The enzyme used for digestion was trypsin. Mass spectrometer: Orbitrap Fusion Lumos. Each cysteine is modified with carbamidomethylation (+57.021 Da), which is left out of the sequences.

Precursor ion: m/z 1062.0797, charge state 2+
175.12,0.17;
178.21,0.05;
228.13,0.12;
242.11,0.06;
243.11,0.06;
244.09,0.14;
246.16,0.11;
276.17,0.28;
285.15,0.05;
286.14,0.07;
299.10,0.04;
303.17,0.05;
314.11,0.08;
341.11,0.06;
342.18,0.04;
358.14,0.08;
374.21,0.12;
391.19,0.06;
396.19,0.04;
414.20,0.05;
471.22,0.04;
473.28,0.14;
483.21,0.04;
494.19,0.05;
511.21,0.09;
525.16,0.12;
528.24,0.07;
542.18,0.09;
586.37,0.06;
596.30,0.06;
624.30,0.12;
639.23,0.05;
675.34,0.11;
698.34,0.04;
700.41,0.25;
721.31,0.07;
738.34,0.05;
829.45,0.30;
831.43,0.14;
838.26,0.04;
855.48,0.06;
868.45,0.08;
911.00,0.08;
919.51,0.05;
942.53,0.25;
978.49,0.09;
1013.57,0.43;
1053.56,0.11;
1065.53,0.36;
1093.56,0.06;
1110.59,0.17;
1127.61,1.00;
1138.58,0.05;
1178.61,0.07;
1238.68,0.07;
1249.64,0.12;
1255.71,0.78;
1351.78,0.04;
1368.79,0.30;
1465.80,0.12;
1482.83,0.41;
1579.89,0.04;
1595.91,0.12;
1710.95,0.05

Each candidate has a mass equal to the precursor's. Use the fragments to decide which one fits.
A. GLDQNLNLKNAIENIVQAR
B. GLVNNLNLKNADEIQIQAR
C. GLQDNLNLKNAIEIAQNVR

A
Count the b and y ions that match: 21 for A, 3 for B and 15 for C.

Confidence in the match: very high, 99%
Peaks accounted for: y10 at 1127.61, y11 at 1255.71, y9 at 1013.57, y13 at 1482.83, y12 at 1368.79, y7 at 829.45, y6 at 700.41, y8 at 942.53, y1 at 175.12, b10 at 1110.59, internal DQ at 244.09, y4 at 473.28, y3 at 374.21, y13-NH3 at 1465.80, b6-NH3 at 624.30, internal NL at 228.13, y14 at 1595.91, y2 at 246.16, precursor-NH3^2 at 1053.56, b5-NH3 at 511.21, internal DQN at 358.14, b8 at 868.45, y16-NH3^2 at 911.00, b5 at 528.24, y11-NH3 at 1238.68, b3 at 286.14, y15^2 at 855.48, b10-NH3 at 1093.56, y5 at 586.37, internal QN at 243.11, b7-NH3 at 738.34, b4 at 414.20, y16^2 at 919.51, internal NLN at 342.18, internal LDQN at 471.22, b4-H2O at 396.19